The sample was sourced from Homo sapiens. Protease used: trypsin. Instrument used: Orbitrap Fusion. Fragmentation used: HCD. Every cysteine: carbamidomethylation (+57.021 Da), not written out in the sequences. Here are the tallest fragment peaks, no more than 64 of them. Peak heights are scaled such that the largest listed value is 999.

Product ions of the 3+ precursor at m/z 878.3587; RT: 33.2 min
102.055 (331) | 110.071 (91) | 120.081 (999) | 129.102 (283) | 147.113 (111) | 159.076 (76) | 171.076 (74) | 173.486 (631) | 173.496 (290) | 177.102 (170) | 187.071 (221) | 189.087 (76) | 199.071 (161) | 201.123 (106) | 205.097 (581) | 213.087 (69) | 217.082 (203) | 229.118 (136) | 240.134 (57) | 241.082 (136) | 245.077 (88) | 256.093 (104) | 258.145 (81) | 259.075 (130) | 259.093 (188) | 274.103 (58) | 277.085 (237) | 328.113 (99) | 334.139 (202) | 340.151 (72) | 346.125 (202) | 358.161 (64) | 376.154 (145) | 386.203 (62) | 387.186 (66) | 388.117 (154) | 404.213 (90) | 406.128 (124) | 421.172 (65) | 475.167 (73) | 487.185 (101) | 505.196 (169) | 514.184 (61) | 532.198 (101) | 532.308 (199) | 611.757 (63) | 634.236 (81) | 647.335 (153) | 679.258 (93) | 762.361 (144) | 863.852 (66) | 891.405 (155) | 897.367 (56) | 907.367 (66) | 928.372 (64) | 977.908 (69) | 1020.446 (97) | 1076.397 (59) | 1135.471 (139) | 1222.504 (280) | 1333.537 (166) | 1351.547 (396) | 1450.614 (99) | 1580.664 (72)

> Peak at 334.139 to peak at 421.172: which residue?
With a residue mass of 87.032, serine (S) matches the gap of 87.033.

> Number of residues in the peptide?
22 residues long.

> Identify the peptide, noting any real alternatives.
FGESEEVEM[+15.9949]EVESDEEDDKQEK (0.99)

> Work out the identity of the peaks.
147.11: y1, 404.21: y3, 532.31: y4, 647.34: y5, 762.36: y6, 891.41: y7, 1020.45: y8, 1135.47: y9, 1222.50: y10, 611.76: y10++, 1351.55: y11, 1450.61: y12, 863.85: y14++, 928.37: y15++, 977.91: y16++, 205.10: b2, 334.14: b3, 421.17: b4, 679.26: b6, 907.37: b8, 129.10: y1-H2O, 258.15: y2-H2O, 386.20: y3-H2O, 387.19: y3-NH3, 1333.54: y11-H2O, 532.20: b5-H2O, 177.10: a2, 159.08: GE-CO internal, 187.07: GE internal, 189.09: ES-CO internal, 199.07: ES-H2O internal, 201.12: EV-CO internal, 217.08: ES internal, 229.12: EV internal, 241.08: EE-H2O internal, 245.08: DE internal, 256.09: GES-H2O internal, 259.08: EM[+15.9949]-H2O internal, 259.09: EE internal, 274.10: GES internal, 277.09: EM[+15.9949] internal, 328.11: ESE-H2O internal, 340.15: EEV-H2O internal, 346.13: ESE internal, 358.16: EEV internal, 376.15: VEM[+15.9949] internal, 388.12: EM[+15.9949]E-H2O internal, 406.13: EM[+15.9949]E internal, 475.17: ESEE internal, 505.20: EVEM[+15.9949] internal, 102.06: immonium E, 120.08: immonium F

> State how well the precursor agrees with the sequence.
Since the calculated m/z is 878.3571, the error works out to +1.8 ppm.

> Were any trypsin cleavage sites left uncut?
Yes, 1; the enzyme did not cut after K19.